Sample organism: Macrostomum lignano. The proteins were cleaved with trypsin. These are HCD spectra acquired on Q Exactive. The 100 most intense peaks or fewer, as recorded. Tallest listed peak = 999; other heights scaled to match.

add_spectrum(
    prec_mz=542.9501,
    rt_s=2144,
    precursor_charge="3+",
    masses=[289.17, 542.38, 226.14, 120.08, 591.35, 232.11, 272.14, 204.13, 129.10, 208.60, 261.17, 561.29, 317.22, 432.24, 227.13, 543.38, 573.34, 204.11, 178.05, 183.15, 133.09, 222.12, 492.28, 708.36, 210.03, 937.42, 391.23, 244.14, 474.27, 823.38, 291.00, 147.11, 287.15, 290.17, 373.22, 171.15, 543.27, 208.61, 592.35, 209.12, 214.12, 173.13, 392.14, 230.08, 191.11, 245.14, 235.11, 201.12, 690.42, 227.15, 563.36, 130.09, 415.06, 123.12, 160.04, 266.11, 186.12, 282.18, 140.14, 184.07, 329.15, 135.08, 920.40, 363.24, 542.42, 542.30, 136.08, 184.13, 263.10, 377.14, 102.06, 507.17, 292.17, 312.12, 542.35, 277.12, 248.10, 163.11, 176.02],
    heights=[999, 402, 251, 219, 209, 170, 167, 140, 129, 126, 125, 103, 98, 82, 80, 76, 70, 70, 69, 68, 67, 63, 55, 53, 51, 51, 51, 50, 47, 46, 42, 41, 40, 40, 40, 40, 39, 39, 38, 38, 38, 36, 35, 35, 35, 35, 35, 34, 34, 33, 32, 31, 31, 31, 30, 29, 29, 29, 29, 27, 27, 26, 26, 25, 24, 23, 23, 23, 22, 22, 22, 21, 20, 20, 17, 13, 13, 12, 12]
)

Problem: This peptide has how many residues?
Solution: Residues: 14.

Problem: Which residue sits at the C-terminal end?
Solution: Lysine (K)

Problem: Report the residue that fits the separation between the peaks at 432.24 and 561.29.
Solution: That is a gap of 129.05, so it matches glutamate (E) (residue mass 129.04).

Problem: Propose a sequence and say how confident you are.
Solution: KYVTVVNDFEDLGK, probability 0.99

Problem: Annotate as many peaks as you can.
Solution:
y1: 147.11
y2: 204.13
y3: 317.22
y4: 432.24
y5: 561.29
y6: 708.36
y7: 823.38
y8: 937.42
b2: 292.17
b3: 391.23
b4: 492.28
b5: 591.35
b6: 690.42
y1-H2O: 129.10
y1-NH3: 130.09
y2-H2O: 186.12
y5-H2O²⁺: 272.14
y8-NH3: 920.40
b3-H2O: 373.22
b4-H2O: 474.27
b5-H2O: 573.34
a3: 363.24
a5: 563.36
int VND: 329.15
int NDF: 377.14
int DFE: 392.14
int DFED: 507.17
immonium E: 102.06
immonium F: 120.08
immonium Y: 136.08
b5 13C: 592.35

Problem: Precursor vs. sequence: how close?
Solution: The deviation from the calculated m/z of 542.9506 is -1.0 ppm.

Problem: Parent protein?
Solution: VWFA domain-containing protein (A0A1I8FZQ7), residues 309 to 322; the same sequence is also encoded elsewhere (other genes: 7).